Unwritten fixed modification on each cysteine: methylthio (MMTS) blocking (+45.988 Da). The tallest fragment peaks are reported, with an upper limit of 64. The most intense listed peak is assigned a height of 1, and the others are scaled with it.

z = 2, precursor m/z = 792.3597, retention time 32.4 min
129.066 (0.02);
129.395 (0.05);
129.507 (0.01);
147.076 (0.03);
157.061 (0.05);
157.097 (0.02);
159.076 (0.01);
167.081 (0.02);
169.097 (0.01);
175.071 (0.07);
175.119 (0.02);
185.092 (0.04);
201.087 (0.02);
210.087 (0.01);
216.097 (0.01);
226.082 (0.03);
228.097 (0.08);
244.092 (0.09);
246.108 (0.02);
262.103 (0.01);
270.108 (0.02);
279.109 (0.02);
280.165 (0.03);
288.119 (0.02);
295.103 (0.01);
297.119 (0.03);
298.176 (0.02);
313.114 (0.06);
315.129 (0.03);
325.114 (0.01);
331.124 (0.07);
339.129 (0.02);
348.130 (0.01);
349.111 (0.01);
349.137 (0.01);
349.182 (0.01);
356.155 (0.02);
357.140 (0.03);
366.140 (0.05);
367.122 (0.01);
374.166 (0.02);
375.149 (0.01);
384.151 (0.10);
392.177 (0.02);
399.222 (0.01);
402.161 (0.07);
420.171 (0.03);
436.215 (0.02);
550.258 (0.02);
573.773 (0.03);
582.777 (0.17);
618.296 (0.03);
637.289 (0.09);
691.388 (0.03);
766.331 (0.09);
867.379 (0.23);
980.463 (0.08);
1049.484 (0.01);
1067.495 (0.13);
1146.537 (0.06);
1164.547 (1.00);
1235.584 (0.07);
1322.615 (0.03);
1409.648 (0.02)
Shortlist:
1. SSSSAPSLTESNSSSR (confidence 0.99)
Mods: none | Calculated mass: 1582.7071 Da | Mass error: -1.4 ppm | Explained intensity: 81% | Backbone bonds with an ion: 13 of 15 | Source protein: dynamin GTPase (AXG93_1838s1110, A0A176WGT2) | Residues: 731-746 | Protein's organism: Marchantia polymorpha | Residues the ladder does not order: none
Assigned peaks: y1 at 175.119 | y3 at 349.182 | y4 at 436.215 | y5 at 550.258 | y6 at 637.289 | y7 at 766.331 | y8 at 867.379 | y9 at 980.463 | y10 at 1067.495 | y11 at 1164.547 | y11 2+ at 582.777 | y12 at 1235.584 | y12 2+ at 618.296 | y13 at 1322.615 | y14 at 1409.648 | b2 at 175.071 | b3 at 262.103 | b4 at 349.137 | b5 at 420.171 | y10-H2O at 1049.484 | y11-H2O at 1146.537 | y11-H2O 2+ at 573.773 | b2-H2O at 157.061 | b3-H2O at 244.092 | b4-H2O at 331.124 | b5-H2O at 402.161 | a2 at 147.076 | a5 at 392.177 | int PS-CO at 157.097 | int SA at 159.076 | int PS-H2O at 167.081 | int AP at 169.097 | int PS at 185.092 | int SSA-H2O at 228.097 | int SSA at 246.108 | int PSL-H2O at 280.165 | int PSL at 298.176 | int PSLT at 399.222

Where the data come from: The sample was taken from Marchantia polymorpha. Proteins were proteolysed with trypsin. MS2 spectra: HCD, acquired on Orbitrap Exploris 480.